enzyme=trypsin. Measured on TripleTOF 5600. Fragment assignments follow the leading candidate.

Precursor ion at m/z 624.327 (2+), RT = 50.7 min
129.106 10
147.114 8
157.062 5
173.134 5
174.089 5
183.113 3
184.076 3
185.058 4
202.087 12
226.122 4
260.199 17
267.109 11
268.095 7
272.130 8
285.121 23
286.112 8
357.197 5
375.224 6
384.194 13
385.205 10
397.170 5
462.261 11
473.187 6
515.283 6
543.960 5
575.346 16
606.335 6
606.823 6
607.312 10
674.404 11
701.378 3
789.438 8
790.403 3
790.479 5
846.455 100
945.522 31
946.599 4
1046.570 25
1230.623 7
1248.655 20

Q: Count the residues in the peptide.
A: 12 residues.

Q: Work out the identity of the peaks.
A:
- y1+, 147.114
- a2+, 174.089
- b2-NH3+, 185.058
- y2+, 260.199
- b3-H2O+, 285.121
- y3+, 375.224
- b4-H2O+, 384.194
- y4+, 462.261
- y10-NH3++, 515.283
- y5+, 575.346
- y6+, 674.404
- y7+, 789.438
- y8+, 846.455
- y9+, 945.522
- y10+, 1046.570

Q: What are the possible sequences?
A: NSTVGDVLSDIK
Certainty: confident, 99%

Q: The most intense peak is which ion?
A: What appears at m/z 846.455 is y8+, namely the last 8 residues (GDVLSDIK), charge 1+.

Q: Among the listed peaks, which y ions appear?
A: y1, y2, y3, y4, y5, y6, y7, y8, y9 and y10.

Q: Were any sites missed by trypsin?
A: Zero.

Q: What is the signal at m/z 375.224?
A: Identity of m/z 375.224: y3+ - the last 3 residues (DIK), charge 1+.